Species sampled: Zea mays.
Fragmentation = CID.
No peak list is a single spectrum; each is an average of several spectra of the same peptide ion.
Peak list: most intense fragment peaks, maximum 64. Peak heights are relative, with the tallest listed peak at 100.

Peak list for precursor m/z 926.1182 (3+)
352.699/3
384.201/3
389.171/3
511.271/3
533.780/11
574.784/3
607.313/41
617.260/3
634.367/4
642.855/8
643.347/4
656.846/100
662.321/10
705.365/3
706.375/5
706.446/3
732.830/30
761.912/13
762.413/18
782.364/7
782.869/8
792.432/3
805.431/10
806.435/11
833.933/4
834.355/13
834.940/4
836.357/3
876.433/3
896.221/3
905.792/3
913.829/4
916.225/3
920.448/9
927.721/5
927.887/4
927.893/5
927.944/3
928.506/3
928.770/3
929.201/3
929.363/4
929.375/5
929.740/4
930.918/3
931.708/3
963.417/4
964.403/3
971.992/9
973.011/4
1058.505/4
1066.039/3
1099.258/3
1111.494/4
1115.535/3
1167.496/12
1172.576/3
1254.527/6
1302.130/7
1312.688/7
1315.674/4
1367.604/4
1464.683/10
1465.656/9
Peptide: [Acetyl]-VGYNPDKIHFVPISGFEGDNMIER
Confidence: likely
Other possibilities: VGYNPDK[Acetyl]IHFVPISGFEGDNMIER (long shot)
Protein: Elongation factor 1-alpha (EF1A, Q41803)
Location: 181-204
Species: Zea mays
Peak labels for the first candidate: 656.846 is b11(2+), 607.313 is b10(2+), 732.830 is y13(2+), 762.413 is b13(2+) 13C, 834.355 is y7, 761.912 is b13(2+), 1167.496 is y10, 533.780 is b9(2+), 1464.683 is y13, 662.321 is y5, 805.431 is b14(2+), 920.448 is precursor-17(3+), 971.992 is b17(2+), 782.869 is y14(2+) 13C, 1312.688 is b11, 782.364 is y14(2+), 1254.527 is y11, 963.417 is y8, 1367.604 is y12, 833.933 is b15(2+), 705.365 is b12(2+), 384.201 is int(HFV), 389.171 is y6(2+)